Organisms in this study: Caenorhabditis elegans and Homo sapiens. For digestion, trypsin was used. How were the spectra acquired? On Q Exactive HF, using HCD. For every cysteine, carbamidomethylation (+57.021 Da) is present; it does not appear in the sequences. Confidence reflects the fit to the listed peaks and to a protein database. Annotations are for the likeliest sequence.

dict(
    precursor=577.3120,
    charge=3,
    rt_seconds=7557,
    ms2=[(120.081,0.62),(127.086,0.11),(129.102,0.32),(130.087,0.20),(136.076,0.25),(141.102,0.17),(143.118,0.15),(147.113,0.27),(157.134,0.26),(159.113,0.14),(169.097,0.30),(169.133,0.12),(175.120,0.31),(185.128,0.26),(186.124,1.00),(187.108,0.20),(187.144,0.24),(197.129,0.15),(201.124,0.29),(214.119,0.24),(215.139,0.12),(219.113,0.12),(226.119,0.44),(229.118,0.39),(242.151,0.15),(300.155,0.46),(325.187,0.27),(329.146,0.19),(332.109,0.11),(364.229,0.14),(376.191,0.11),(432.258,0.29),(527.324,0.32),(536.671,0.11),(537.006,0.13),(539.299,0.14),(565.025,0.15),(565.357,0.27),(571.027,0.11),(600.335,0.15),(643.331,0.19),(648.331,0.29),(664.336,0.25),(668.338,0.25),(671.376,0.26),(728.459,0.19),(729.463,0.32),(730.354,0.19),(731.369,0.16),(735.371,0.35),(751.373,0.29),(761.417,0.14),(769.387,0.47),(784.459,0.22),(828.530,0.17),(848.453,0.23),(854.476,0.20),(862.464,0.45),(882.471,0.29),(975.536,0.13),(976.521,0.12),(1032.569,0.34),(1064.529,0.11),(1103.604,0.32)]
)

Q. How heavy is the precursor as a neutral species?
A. Using (m/z − 1.00728) × 3, the mass is 1728.914 Da.

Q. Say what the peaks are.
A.
y1: 147.113
y3^2: 159.113
y6: 664.336
y7: 735.371
y8: 848.453
b5: 539.299
b6: 668.338
b7: 769.387
b8: 882.471
y1-18: 129.102
y1-17: 130.087
y6-64: 600.335
y7-64: 671.376
y8-64: 784.459
b7-18: 751.373
b7-18^2: 376.191
a8: 854.476

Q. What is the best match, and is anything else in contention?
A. RPDGLETIIAAM[Oxidation]EGLK, almost certain

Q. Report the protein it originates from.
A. glutamine synthetase (gln-6, O02225, Caenorhabditis elegans), residues 269 to 284.

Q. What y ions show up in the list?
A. y1, y3, y6, y7 and y8.

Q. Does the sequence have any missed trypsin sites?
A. No missed cleavages.